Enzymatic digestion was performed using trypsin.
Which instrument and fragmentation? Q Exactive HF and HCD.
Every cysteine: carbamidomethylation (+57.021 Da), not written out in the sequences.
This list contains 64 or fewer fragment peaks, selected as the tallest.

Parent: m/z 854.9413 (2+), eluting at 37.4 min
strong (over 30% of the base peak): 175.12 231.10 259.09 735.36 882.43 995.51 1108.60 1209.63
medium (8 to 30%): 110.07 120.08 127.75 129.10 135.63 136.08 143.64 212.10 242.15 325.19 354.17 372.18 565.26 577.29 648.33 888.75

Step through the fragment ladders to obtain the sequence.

The precursor's neutral mass is 1707.868 Da, given m/z 854.9413 and charge 2+.

y ions: C-terminus first, starting mass water plus a proton (19.018):
y1 175.12: +156.10 = R
y ion 577.29: +402.17 = an unassigned stretch
y ion 648.33: +71.04 = A
y ion 735.36: +87.03 = S
y ion 882.43: +147.07 = F
y ion 995.51: +113.08 = L/I
y ion 1108.60: +113.09 = L/I
y ion 1209.63: +101.03 = T
Intact peptide (MH+) less the final y ion: 499.25 = an unassigned stretch

b ladder (N-terminus first), start = proton (1.007):
b2 259.09: +258.08 = possibly E + E
b3 372.18: +113.09 = L/I

Across the two ladders, b 372.18 to the complement of y 1209.63: 128.07 = Q

Together the steps give (258.08 Da)LQTLLFSA(402.17 Da)R, with each open stretch written as its mass. L = Leu or Ile.

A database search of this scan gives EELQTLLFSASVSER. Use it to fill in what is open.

EE weighs 258.085, for the gap of 258.08.
SVSE weighs 402.175, for the gap of 402.17.
The peptide's calculated mass is 1707.868 Da.

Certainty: almost certain, 99%
Annotation: F immonium at 120.08, y1 at 175.12, a2 at 231.10, internal LQ at 242.15, b2 at 259.09, b3-H2O at 354.17, b3 at 372.18, y5 at 577.29, y6 at 648.33, y7 at 735.36, y8 at 882.43, y9 at 995.51, y10 at 1108.60, y11 at 1209.63